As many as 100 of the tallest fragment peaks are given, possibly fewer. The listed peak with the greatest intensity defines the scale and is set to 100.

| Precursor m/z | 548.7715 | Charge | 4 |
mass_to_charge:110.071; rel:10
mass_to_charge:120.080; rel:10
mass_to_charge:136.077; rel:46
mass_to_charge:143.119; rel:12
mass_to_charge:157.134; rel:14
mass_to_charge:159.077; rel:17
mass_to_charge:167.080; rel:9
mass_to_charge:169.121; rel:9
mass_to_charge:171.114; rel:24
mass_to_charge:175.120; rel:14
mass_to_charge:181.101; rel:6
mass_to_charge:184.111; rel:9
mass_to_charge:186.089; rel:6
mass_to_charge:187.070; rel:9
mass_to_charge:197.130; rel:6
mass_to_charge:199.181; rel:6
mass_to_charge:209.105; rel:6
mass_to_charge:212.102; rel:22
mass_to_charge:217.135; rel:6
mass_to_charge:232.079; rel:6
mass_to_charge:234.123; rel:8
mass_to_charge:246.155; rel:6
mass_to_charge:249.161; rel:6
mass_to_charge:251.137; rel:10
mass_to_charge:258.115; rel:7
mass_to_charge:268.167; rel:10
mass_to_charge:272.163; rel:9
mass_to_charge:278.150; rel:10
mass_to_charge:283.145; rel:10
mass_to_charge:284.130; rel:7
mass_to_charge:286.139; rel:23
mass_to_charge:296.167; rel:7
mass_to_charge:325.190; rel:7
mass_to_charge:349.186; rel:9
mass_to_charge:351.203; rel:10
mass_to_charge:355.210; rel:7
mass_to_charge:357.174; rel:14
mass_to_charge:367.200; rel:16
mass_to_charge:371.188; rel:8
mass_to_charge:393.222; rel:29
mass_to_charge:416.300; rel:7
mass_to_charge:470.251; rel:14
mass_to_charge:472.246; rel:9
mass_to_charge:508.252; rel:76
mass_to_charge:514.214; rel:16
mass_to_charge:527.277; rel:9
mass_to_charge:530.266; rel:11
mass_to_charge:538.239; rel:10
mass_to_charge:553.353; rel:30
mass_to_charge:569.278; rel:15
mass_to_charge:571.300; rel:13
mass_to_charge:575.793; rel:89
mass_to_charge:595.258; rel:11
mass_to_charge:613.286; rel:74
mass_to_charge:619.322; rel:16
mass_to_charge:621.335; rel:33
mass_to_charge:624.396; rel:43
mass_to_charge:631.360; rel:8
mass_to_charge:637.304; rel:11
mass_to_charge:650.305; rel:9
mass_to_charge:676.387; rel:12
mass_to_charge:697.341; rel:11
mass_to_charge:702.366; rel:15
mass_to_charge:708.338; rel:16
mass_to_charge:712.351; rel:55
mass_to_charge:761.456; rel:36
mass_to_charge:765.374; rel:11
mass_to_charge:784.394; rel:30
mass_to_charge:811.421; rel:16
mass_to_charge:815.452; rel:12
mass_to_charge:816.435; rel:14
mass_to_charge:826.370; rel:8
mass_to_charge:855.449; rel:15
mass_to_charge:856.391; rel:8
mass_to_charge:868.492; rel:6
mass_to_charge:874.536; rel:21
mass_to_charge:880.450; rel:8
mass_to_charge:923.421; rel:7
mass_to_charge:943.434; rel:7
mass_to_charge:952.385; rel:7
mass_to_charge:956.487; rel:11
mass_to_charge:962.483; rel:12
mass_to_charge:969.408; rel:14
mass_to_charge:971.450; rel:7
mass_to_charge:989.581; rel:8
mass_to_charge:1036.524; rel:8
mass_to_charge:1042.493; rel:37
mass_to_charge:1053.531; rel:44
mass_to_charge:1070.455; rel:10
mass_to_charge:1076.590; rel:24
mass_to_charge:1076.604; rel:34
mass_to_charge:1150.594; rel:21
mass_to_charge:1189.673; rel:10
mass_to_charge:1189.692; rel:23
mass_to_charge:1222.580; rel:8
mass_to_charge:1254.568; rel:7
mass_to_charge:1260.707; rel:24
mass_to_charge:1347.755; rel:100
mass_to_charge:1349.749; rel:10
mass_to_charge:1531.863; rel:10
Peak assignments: 575.793 [y10++] | 508.252 [y4] | 613.286 [b6] | 712.351 [b7] | 136.077 [Imm-Y] | 1053.531 [y9] | 1042.493 [b10] | 621.335 [y5] | 784.394 [y6] | 393.222 [y3] | 1150.594 [y10] | 514.214 [PADTE internal] | 367.200 [APPT internal] | 811.421 [b8] | 855.449 [y7] | 175.120 [y1] | 956.487 [y8] | 530.266 [PPTAY internal] | 120.080 [Imm-F] | 268.167 [b3] | 527.277 [y9++] | 1036.524 [y9-NH3] | 971.450 [b9] | 246.155 [y2] | 197.130 [b2]
Top candidate: VPADTEVVC(cam)APPTAYIDFAR (prob. 99%)
Modifications: carbamidomethylation on C9; Calculated mass: 2191.0620 Da; Precursor mass error: -2.3 ppm; Explained intensity: 41%; Cleavages seen: 16 of 19; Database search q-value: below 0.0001; Protein: Triosephosphate isomerase (TPI1, P60174); Taxon: Homo sapiens; Order taken from the database: V1-P2, D4-E6
Apparently also in the isolation window: VADALTNAVAHVDDM(ox)PNALSALSDLHAHKLR (6+), giving 171.114 [b2] | 286.139 [b3] | 416.300 [y3] | 624.396 [y5] | 761.456 [y6] | 874.536 [y7] | 1076.604 [y9] | 1347.755 [y12]

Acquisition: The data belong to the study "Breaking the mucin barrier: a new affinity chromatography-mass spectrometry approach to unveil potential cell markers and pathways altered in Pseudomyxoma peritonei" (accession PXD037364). Species in the dataset: Homo sapiens and Trypanosoma cruzi cruzi. Mucin homogenised, Con A then albumin/IgG depletion columns, acetone precipitation, EasyPep trypsin digestion; nanoLC on TripleTOF 6600+, pooled DDA runs for spectral library, samples by SWATH DIA. Proteins were digested with trypsin. The peptides were measured on TripleTOF 6600.